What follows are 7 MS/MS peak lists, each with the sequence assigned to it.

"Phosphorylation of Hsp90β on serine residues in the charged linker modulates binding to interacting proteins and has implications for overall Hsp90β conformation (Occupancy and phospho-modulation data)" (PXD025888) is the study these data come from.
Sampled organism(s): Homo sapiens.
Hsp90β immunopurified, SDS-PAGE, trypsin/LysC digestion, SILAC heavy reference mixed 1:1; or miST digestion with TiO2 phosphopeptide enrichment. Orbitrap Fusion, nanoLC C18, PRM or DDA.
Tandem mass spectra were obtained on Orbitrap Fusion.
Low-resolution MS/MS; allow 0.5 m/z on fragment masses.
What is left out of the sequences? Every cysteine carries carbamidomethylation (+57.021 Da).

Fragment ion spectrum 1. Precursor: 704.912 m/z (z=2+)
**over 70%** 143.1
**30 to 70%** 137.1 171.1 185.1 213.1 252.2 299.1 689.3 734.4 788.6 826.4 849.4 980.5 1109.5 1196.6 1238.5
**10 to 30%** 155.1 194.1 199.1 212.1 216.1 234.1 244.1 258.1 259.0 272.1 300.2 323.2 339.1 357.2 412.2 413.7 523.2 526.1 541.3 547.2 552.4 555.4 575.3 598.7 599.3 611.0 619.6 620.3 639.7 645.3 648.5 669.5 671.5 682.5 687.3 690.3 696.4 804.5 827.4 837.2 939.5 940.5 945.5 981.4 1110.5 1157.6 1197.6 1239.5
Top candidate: IVSGIIHHTQAPK(+8)
Reliability: 0.99
Calculated mass: 1407.8078 Da; Bonds covered: 11 of 12; Neutral mass: 1407.809 Da
Matched peaks:
y1-H2O 137.1
y1 155.1
a2 185.1
b2 213.1
y2-H2O 234.1
y2 252.2
a3 272.1
b3 300.2
y3 323.2
b4-H2O 339.1
b4 357.2
y7^2 413.7
y5 552.4
y12^2 648.5
y6 689.3
y6 M+1 690.3
y7 826.4
y7 M+1 827.4
y8 939.5
y8 M+1 940.5
y10 1109.5
y10 M+1 1110.5
b11 1157.6
y11 1196.6
y11 M+1 1197.6

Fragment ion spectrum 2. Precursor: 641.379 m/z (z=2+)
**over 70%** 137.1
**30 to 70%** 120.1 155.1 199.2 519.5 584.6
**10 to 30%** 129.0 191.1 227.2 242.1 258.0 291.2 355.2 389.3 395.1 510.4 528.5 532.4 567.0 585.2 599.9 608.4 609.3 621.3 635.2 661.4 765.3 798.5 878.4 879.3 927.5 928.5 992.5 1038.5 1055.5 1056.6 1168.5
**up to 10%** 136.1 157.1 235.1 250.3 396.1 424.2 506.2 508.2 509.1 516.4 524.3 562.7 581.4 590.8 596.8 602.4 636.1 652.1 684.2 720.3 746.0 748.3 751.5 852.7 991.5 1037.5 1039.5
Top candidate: ILQEHEQIK(+8)K(+8)
Reliability: 0.99
Calculated mass: 1280.7423 Da; Bonds covered: 9 of 9; Neutral mass: 1280.743 Da
Matched peaks:
y1-H2O 137.1
y1 155.1
a2 199.2
b2 227.2
y2 291.2
b3 355.2
y8-H2O^2 519.5
y8^2 528.5
y4 532.4
y9^2 584.6
b5 621.3
y5 661.4
y6 798.5
b7 878.4
b7 M+1 879.3
y7 927.5
y7 M+1 928.5
b8 991.5
y8-H2O 1037.5
y8-NH3 1038.5
y8-NH3 M+1 1039.5
y8 1055.5
y8 M+1 1056.6
y9 1168.5

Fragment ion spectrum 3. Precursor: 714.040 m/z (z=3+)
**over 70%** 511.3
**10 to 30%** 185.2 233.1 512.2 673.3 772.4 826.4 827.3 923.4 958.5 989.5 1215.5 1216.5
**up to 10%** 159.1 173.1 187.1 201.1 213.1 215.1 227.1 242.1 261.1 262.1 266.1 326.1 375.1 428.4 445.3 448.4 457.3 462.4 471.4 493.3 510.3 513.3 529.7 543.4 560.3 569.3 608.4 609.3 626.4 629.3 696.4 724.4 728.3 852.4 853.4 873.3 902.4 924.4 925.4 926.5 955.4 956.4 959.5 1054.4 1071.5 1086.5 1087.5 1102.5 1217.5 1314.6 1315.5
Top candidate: LFNLVHQAYEVLSDPQTR(+10)
Reliability: 0.99
Calculated mass: 2139.0988 Da; Bonds covered: 11 of 17; Neutral mass: 2139.098 Da
Matched peaks:
y1 185.2
a2 233.1
b2 261.1
b3 375.1
y4-H2O 493.3
y4 511.3
y4 M+1 512.2
b5-H2O 569.3
y5 626.4
b6 724.4
y7 826.4
y7 M+1 827.3
b7 852.4
b7 M+1 853.4
b8 923.4
b8 M+1 924.4
y8 925.4
y8 M+1 926.5
y9 1054.4
b9 1086.5
b9 M+1 1087.5
b10 1215.5
b10 M+1 1216.5
b11 1314.6

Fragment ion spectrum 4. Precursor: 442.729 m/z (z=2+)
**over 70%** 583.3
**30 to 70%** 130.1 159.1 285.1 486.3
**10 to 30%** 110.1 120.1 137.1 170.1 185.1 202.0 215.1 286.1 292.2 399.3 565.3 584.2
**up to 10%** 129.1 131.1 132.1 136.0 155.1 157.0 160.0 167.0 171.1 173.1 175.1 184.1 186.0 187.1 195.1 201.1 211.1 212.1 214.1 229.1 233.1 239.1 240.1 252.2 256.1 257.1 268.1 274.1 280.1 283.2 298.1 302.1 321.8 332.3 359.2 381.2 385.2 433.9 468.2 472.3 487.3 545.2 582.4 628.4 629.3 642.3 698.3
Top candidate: WDPSLTR(+10)
Reliability: 0.99
Calculated mass: 883.4427 Da; Bonds covered: 6 of 6; Neutral mass: 883.443 Da
Matched peaks:
y1-H2O 167.0
y1 185.1
y2-H2O 268.1
a2 274.1
y2 286.1
y5^2 292.2
b2 302.1
y3 399.3
y4 486.3
y4 M+1 487.3
y5-H2O 565.3
y5 583.3
y5 M+1 584.2
y6 698.3

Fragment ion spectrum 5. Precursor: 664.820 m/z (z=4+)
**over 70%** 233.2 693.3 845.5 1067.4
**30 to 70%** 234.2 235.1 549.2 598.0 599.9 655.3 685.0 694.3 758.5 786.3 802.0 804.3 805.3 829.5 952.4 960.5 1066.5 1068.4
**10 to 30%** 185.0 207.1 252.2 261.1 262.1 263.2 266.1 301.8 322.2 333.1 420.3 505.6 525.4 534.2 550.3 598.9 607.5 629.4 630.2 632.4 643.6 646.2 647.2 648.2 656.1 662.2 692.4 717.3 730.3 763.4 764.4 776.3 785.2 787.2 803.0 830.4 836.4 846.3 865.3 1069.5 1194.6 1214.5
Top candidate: GR(+10)ENYSSYSSFSSPHMK(+8)PAPVGSR(+10)
Reliability: 0.99
Calculated mass: 2655.2494 Da; Bonds covered: 13 of 23; Neutral mass: 2655.251 Da
Matched peaks:
y1 185.0
b2-NH3 207.1
y5^2 263.2
y5 525.4
y11^2 598.0
b5 630.2
y12-H2O^2 632.4
b17^3 655.3
y13^2 685.0
y7 693.3
y7 M+1 694.3
b6 717.3
y14^2 758.5
a7 776.3
b7-H2O 786.3
b7-H2O M+1 787.2
y15^2 802.0
b7 804.3
b7 M+1 805.3
y8 829.5
y8 M+1 830.4
y16^2 845.5
y9 960.5
b19^2 1066.5
y11 1194.6

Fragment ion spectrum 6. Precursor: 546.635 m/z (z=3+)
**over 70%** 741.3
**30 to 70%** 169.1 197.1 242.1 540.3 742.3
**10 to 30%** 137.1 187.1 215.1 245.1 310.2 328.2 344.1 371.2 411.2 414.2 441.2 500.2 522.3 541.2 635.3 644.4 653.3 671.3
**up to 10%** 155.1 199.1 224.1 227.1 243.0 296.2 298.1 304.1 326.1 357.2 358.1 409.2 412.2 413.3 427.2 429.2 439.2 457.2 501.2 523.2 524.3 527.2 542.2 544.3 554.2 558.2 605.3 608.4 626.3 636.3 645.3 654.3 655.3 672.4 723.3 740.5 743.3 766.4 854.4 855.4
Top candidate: EDVLTLLLPVMGDSK(+8)
Reliability: 0.99
Calculated mass: 1636.8837 Da; Bonds covered: 12 of 14; Neutral mass: 1636.883 Da
Matched peaks:
y1-H2O 137.1
y1 155.1
y2-H2O 224.1
b2-H2O 227.1
y2 242.1
b2 245.1
b3-H2O 326.1
b3 344.1
y3 357.2
y7^2 371.2
y4 414.2
a4 429.2
b4-H2O 439.2
b4 457.2
y5-H2O 527.2
b5 558.2
y6-H2O 626.3
y6 644.4
y6 M+1 645.3
b6-H2O 653.3
b6-H2O M+1 654.3
b6 671.3
b6 M+1 672.4
y7-H2O 723.3
y7 741.3
b7-H2O 766.4
y8 854.4
y8 M+1 855.4

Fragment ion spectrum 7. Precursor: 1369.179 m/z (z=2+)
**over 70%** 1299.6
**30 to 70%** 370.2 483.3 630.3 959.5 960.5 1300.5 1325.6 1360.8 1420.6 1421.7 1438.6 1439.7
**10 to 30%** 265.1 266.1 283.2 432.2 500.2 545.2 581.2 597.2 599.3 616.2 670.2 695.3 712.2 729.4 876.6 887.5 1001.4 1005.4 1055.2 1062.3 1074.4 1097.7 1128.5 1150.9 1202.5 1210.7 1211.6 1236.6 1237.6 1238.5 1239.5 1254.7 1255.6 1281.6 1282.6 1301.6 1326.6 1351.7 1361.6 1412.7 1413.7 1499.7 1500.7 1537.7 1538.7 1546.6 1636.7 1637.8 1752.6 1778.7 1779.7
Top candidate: TSENLALTGVDHSLPQDGSNAFISQK(+8)
Reliability: 0.99
Calculated mass: 2736.3446 Da; Bonds covered: 17 of 25; Neutral mass: 2736.343 Da
Matched peaks:
y2-H2O 265.1
y2 283.2
y3 370.2
b4 432.2
y4 483.3
b5 545.2
b6-NH3 599.3
b6 616.2
y5 630.3
b7-NH3 712.2
b7 729.4
y16^2 876.6
b9 887.5
y9 959.5
y9 M+1 960.5
y19^2 1005.4
y10 1074.4
y11 1202.5
y23^2 or a12 1210.7
b12 1238.5
b12 M+1 1239.5
y12-H2O 1281.6
y12-NH3 1282.6
y12 1299.6
y12 M+1 1300.5
b13 1325.6
b13 M+1 1326.6
y13 1412.7
y13 M+1 1413.7
b14-H2O 1420.6
b14-NH3 1421.7
b14 1438.6
y14 1499.7
y15 1636.7
y15 M+1 1637.8
b17 1778.7
b17 M+1 1779.7